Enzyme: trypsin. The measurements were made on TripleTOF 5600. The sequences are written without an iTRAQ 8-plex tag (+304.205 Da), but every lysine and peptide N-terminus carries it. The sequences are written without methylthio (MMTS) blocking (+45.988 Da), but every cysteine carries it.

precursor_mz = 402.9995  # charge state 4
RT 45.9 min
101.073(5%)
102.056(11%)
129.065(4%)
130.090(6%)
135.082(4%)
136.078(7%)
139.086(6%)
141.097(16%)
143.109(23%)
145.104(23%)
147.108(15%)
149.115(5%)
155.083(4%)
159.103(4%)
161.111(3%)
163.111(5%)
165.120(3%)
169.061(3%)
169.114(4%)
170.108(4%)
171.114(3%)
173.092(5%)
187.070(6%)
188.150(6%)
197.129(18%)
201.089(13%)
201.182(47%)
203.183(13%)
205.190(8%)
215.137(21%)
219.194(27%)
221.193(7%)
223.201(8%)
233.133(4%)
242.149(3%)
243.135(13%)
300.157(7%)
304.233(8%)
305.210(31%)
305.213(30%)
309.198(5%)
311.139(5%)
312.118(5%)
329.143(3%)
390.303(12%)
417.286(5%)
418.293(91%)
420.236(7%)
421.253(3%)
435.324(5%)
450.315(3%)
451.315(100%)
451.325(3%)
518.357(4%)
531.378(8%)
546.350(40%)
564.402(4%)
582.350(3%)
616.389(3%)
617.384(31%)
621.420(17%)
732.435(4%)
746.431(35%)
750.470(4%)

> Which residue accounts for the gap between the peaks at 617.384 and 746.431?
That is a gap of 129.047, so it matches glutamate (E) (residue mass 129.043).

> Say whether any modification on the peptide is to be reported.
Negative.

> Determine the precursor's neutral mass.
That works out to 1607.969 Da: (m/z − 1.00728) × 4.

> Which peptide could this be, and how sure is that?
LQAEIEGLK
Match confidence: confident, 99%

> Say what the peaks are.
ion	m/z
imm. E	102.056
int EG-H2O	169.061
int EG	187.070
int EI-CO	215.137
int EI	243.135
tag ion	305.210
int QAE	329.143
a1	390.303
b1	418.293
y1	451.315
a2	518.357
b2	546.350
y2	564.402
b3	617.384
y3	621.420
b4	746.431
y4	750.470

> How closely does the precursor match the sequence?
Compared with the calculated m/z (403.0000), the error amounts to -1.2 ppm.

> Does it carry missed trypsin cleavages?
No missed sites.